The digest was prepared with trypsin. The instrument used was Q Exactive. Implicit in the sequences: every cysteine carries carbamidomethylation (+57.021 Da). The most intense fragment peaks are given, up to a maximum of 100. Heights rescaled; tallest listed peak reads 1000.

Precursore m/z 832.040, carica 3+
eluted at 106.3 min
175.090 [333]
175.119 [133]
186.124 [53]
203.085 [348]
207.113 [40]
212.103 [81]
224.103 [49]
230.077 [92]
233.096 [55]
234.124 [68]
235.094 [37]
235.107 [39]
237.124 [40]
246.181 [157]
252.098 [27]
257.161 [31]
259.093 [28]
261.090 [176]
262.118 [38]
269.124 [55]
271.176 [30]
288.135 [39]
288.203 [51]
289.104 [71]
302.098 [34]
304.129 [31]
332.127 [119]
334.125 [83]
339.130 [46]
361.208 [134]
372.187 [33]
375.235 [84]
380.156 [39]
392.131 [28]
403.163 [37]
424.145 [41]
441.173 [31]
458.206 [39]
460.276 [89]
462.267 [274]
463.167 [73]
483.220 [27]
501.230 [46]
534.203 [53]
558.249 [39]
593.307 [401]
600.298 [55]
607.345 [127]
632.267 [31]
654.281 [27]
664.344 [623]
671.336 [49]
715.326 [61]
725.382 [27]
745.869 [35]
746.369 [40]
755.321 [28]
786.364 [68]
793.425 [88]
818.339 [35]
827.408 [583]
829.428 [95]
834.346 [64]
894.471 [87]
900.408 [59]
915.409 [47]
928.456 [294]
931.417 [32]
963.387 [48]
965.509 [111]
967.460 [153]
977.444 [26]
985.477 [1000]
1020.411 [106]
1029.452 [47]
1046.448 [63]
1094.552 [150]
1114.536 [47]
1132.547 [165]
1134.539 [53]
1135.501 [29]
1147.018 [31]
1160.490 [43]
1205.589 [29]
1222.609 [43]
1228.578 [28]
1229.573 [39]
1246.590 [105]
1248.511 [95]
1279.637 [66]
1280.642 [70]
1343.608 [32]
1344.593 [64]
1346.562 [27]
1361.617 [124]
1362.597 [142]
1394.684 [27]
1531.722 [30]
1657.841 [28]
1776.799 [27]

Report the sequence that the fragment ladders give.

Given a precursor m/z of 832.040 and a charge of 3+, the neutral mass equals 2493.098 Da.

The y ladder begins at 19.018 (water plus a proton) and is read from the C-terminus:
y1 175.119: +156.101 = R
y2 288.203: +113.084 = L/I
y3 375.235: +87.032 = S
y4 462.267: +87.032 = S
y5 593.307: +131.040 = M
y6 664.344: +71.037 = A
y7 827.408: +163.064 = Y
y8 928.456: +101.048 = T
y9 985.477: +57.021 = G
y10 1132.547: +147.070 = F
y11 1246.590: +114.043 = N
y12 1361.617: +115.027 = D
y14 1531.722: +170.105 = a gap consistent with A + V, or G + L/I
Spacing between the final y ion and MH+: 962.38 = residues left unassigned

From the N-terminus, the b series, with one proton (1.007) as its origin:
b2 203.085: +202.078 = a gap consistent with A + M, or D + S, or T + T
b3 334.125: +131.040 = M
b4 463.167: +129.042 = E
b5 534.203: +71.036 = A
b? 834.346: +300.143 = residues left unassigned
b? 963.387: +129.041 = E
b? 1020.411: +57.024 = G

From b 1020.411, y 1361.617 and the neutral mass: 113.08 = L/I

The steps fix [202.078]MEA[300.143]EGLDNFGTYAMSSLR, where a mass stands for residues that they leave open. Each L may be isoleucine.

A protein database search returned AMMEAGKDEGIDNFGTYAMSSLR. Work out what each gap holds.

202.078: AM, 202.078 by calculation
300.143: GKD, 300.143 by calculation
The peptide's calculated mass is 2493.097 Da.

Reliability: confident
Assigned peaks: 175.090 is a2 | 175.119 is y1 | 186.124 is internal GK | 203.085 is b2 | 207.113 is internal YA-CO | 230.077 is internal DN | 233.096 is internal ME-CO | 234.124 is internal NF-CO | 235.107 is internal YA | 257.161 is internal AGK | 261.090 is internal ME | 262.118 is internal NF | 271.176 is y2-NH3 | 288.203 is y2 | 302.098 is internal DEG | 332.127 is internal MEA | 334.125 is b3 | 372.187 is internal AGKD | 375.235 is y3 | 392.131 is internal MME | 462.267 is y4 | 463.167 is b4 | 534.203 is b5 | 558.249 is b11-H2O(2+) | 593.307 is y5 | 664.344 is y6 | 755.321 is b14(2+) | 827.408 is y7 | 834.346 is b8 | 928.456 is y8 | 963.387 is b9 | 967.460 is y9-H2O | 985.477 is y9 | 1020.411 is b10 | 1114.536 is y10-H2O | 1132.547 is y10 | 1160.490 is b22(2+) | 1228.578 is y11-H2O | 1229.573 is y11-H2O 13C | 1246.590 is y11 | 1343.608 is y12-H2O | 1344.593 is y12-NH3 | 1361.617 is y12 | 1531.722 is y14